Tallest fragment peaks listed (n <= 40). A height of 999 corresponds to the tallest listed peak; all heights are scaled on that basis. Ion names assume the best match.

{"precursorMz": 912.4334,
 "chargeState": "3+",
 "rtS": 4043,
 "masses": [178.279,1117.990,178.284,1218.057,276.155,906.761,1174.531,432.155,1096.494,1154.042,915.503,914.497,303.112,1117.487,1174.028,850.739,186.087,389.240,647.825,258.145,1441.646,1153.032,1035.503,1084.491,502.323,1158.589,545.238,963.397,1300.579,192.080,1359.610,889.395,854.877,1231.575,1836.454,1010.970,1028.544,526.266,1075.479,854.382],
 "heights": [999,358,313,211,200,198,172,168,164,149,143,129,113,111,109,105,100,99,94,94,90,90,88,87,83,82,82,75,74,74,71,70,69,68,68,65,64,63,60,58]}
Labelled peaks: y2+ = 276.16, y3+ = 389.24, y4+ = 502.32, y7+ = 914.50, y8+ = 1028.54, y10++ = 647.83, y21+++ = 850.74, b2+ = 186.09, b9+ = 1035.50, b13+ = 1441.65, b15++ = 854.38, b19++ = 1117.49, b20++ = 1174.03, y2-H2O+ = 258.15, precursor-NH3+++ = 906.76, int PWEL = 526.27, b15++ iso1 = 854.88, y7+ iso1 = 915.50, b20++ iso1 = 1174.53
Interpretation: NAGWNHEIIGYADHENPWELIEK (90%)
Theoretical neutral mass: 2734.2776 Da | Matched intensity: 38% | Bond coverage: 8 of 22 | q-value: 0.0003 | Species: Bacillus subtilis | Precursor neutral mass: 2734.278 Da | Order not shown by the fragments: N1-A2, G3-I9, G10-D13, H14-E15, P17-E19, E22-K23

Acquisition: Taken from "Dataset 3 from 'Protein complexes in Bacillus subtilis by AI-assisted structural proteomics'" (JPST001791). The origin of the sample is Bacillus subtilis subsp. subtilis str. 168. The sample: strain: 168; material: cells, soluble proteome; treatment: in-cell crosslinking with DSSO; extract: crosslinked peptides enriched by cation exchange and size exclusion chromatography. Digestion enzyme: trypsin. Run on Orbitrap Fusion Lumos.